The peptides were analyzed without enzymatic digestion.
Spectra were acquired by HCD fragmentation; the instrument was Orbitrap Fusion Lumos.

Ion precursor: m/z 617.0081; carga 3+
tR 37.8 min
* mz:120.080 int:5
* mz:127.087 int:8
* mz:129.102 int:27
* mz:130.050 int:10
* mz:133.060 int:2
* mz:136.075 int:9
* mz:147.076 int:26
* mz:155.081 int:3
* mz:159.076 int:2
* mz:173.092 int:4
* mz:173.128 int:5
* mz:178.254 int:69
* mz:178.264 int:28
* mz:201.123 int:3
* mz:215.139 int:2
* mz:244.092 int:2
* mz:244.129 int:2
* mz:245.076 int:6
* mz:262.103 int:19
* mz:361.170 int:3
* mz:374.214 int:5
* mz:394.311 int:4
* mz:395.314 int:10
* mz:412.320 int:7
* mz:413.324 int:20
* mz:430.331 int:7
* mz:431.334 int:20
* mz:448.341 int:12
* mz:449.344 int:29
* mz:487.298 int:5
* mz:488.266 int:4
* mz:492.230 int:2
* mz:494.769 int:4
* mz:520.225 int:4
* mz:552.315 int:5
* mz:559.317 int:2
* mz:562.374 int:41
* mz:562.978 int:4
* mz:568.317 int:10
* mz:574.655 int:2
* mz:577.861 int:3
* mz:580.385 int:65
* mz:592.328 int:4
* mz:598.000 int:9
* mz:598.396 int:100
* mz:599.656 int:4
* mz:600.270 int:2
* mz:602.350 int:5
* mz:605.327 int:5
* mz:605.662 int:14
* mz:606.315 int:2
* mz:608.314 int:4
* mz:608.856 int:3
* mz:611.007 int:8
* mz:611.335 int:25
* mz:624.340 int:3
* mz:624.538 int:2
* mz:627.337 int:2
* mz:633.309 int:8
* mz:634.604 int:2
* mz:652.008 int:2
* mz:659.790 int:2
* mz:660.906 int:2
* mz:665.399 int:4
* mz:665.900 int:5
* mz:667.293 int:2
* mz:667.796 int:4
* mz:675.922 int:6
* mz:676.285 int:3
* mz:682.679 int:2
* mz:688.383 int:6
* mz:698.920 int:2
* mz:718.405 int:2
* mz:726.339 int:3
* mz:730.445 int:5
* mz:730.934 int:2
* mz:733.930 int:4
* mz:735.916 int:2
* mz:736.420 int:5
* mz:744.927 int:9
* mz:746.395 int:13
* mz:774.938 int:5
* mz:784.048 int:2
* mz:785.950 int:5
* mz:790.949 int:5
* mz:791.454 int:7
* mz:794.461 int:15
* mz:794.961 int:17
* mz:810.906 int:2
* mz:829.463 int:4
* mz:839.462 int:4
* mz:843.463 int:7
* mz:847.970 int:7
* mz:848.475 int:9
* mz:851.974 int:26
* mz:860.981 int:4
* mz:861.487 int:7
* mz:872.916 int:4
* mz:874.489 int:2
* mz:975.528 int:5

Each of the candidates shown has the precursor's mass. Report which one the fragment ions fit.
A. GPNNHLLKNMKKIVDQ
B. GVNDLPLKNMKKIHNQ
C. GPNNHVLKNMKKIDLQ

GPNNHLLKNMKKIVDQ, labeled A.

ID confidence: firm, 99%
Identified fragments: a2 = 127.087; y1-NH3 = 130.050; y1 = 147.076; b2 = 155.081; y2-H2O = 244.092; y2-NH3 = 245.076; y2 = 262.103; y3 = 361.170; y8 2+ = 488.266; a5 = 492.230; b9 2+ = 494.769; b5 = 520.225; y9 2+ = 552.315; y15 3+ = 598.000; y5 = 602.350; y10 2+ = 608.856; parent-H2O 3+ = 611.007; parent-NH3 3+ = 611.335; b11 2+ = 624.340; b6 = 633.309; y11 2+ = 665.399; y11 2+ 13C = 665.900; b12 2+ = 688.383; y6 = 730.445; y12 2+ = 733.930; b13-H2O 2+ = 735.916; b13-NH3 2+ = 736.420; b13 2+ = 744.927; b7 = 746.395; b14-NH3 2+ = 785.950; y13 2+ = 790.949; y13 2+ 13C = 791.454; b14 2+ = 794.461; b14 2+ 13C = 794.961; y14-NH3 2+ = 839.462; y14 2+ = 847.970; y14 2+ 13C = 848.475; b15 2+ = 851.974; y7 = 861.487; b8 = 874.489; y8 = 975.528